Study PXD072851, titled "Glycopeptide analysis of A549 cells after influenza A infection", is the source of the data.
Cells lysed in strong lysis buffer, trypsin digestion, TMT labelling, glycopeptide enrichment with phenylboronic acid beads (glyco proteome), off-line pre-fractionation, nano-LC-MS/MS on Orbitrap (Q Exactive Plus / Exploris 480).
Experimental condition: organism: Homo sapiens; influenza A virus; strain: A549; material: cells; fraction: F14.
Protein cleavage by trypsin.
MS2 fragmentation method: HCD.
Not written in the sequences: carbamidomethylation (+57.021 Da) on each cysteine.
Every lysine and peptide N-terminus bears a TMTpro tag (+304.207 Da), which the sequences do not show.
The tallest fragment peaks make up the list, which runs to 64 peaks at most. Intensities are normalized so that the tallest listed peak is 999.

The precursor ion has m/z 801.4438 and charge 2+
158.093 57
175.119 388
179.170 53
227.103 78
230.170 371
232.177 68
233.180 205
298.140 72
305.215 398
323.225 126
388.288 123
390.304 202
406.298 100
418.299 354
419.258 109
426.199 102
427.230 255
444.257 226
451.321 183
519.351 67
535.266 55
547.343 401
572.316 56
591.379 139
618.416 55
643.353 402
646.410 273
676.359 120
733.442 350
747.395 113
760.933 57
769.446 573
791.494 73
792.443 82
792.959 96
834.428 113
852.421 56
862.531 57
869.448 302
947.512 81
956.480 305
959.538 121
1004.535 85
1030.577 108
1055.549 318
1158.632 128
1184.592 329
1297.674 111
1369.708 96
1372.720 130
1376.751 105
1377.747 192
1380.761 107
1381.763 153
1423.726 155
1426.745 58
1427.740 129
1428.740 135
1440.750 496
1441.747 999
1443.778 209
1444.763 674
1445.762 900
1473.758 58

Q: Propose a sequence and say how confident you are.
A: LEVSPEAQPTAR - very high

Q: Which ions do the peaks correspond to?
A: y(1)-NH3+ 158.093, y(1)+ 175.119, int PEA 298.140, tag ion 305.215, a(1)+ 390.304, b(1)+ 418.299, int PEAQ 426.199, y(4)-NH3+ 427.230, y(4)+ 444.257, a(2)+ 519.351, b(2)+ 547.343, y(5)+ 572.316, a(3)+ 618.416, y(6)+ 643.353, b(3)+ 646.410, b(4)+ 733.442, parent-H2O++ 792.443, y(8)-NH3+ 852.421, y(8)+ 869.448, y(9)+ 956.480, b(6)+ 959.538, b(7)+ 1030.577, y(10)+ 1055.549, b(8)+ 1158.632, y(11)+ 1184.592

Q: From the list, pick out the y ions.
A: y1, y4, y5, y6, y8, y9, y10 and y11.

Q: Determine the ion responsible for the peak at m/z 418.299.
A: m/z 418.299 is labelled b(1)+, which refers to the first residue (L), charge 1+.

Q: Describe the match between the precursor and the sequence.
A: Using the theoretical m/z of 801.4445, one obtains an error of -0.9 ppm.

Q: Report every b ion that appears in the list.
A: b1, b2, b3, b4, b6, b7 and b8.